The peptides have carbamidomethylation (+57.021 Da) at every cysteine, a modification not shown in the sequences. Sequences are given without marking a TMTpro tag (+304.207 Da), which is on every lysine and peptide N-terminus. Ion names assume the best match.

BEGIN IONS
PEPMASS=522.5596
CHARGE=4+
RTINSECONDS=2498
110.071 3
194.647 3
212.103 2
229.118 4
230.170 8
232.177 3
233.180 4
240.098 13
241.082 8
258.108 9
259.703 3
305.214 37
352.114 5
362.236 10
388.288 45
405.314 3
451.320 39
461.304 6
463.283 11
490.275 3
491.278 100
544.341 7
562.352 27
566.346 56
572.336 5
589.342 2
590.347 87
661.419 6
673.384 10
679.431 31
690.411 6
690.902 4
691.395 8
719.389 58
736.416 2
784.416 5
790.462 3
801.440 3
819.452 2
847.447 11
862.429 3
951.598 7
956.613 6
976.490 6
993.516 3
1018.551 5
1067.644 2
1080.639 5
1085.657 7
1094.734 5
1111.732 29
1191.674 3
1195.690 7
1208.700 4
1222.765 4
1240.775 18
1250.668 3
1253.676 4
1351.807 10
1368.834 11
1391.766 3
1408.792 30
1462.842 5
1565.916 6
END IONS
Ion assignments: 451.320: y1 | 566.346: y2 | 679.431: y3 | 1111.732: y4 | 1240.775: y5 | 1368.834: y6 | 362.236: b1 | 491.278: b2 | 590.347: b3 | 719.389: b4 | 847.447: b5 | 976.490: b6 | 1408.792: b7 | 661.419: y3-H2O | 1222.765: y5-H2O | 1351.807: y6-NH3 | 790.462: y8-NH3++ | 572.336: b3-H2O | 1391.766: b7-NH3 | 463.283: a2 | 562.352: a3 | 691.395: a4 | 819.452: a5 | 229.118: int(EV) | 240.098: int(EQ-H2O) | 258.108: int(EQ) | 690.411: int(QEK) | 305.214: cleaved tag
Interpretation: GEVEQEKLDK
Reliability: high
Other possibilities: none
Mods: only the fixed ones
Chemical formula: C73[13C]21H158N16[15N]6O29
Intensity explained: 76%
Bonds covered: 9 of 9
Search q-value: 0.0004
Neutral mass: 2086.209 Da

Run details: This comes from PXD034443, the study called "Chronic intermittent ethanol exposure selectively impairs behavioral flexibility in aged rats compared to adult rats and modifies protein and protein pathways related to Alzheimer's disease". Sample origin: Rattus norvegicus. Conditions of this sample: material: hippocampus; time: young adult (8 weeks old at start); tmt mix: ethanol gavage and water gavage rats; fraction: 19. Cleavage enzyme: trypsin. Acquired on Q Exactive HF.